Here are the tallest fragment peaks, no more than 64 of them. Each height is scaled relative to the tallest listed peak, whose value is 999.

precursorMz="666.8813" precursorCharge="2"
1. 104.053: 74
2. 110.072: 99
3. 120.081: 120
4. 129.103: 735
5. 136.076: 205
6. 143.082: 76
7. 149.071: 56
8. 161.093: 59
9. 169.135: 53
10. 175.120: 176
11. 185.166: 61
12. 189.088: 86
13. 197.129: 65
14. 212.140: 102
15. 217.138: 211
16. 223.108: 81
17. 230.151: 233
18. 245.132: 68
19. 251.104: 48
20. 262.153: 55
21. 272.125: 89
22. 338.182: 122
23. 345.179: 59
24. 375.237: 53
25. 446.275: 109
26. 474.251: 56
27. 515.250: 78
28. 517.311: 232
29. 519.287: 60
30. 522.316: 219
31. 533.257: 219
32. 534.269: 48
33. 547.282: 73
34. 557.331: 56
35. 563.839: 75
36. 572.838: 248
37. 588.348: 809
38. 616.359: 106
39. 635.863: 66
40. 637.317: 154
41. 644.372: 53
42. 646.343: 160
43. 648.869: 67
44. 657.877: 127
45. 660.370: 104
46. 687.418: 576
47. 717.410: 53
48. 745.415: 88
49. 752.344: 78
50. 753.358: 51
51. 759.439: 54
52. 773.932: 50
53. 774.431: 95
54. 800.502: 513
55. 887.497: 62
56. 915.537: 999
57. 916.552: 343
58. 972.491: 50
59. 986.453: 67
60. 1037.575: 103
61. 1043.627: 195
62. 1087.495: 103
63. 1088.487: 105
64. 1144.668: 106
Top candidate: TSTKDLVAAALSR, probability 0.99
Modifications: none; Chemical formula: C56H101N17O20; Mass error: +5.4 ppm; Bonds covered: 12 of 12; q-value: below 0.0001; Protein: UDP-N-acetylmuramoyl-tripeptide--D-alanyl-D-alanine ligase (murF, A0A1M6CD42); Measured neutral mass: 1331.748 Da
Fragment assignments: y1 at 175.120, y2 at 262.153, y3 at 375.237, y4 at 446.275, y5 at 517.311, y6 at 588.348, y7 at 687.418, y8 at 800.502, y9 at 915.537, y10 at 1043.627, y10²⁺ at 522.316, y11 at 1144.668, y11²⁺ at 572.838, y12²⁺ at 616.359, b2 at 189.088, b5 at 533.257, b6 at 646.343, b7 at 745.415, b9 at 887.497, y11-H2O²⁺ at 563.839, b3-H2O at 272.125, b5-H2O at 515.250, a2 at 161.093, precursor-H2O²⁺ at 657.877, AA internal at 143.082, TK-H2O internal at 212.140, TK internal at 230.151, TKD internal at 345.179

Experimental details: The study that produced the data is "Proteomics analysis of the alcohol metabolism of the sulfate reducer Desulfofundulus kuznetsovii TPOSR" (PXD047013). Species sampled: Desulfofundulus sp. TPOSR. The peptides result from digestion with trypsin. Instrument and fragmentation method: Orbitrap Exploris 480, HCD.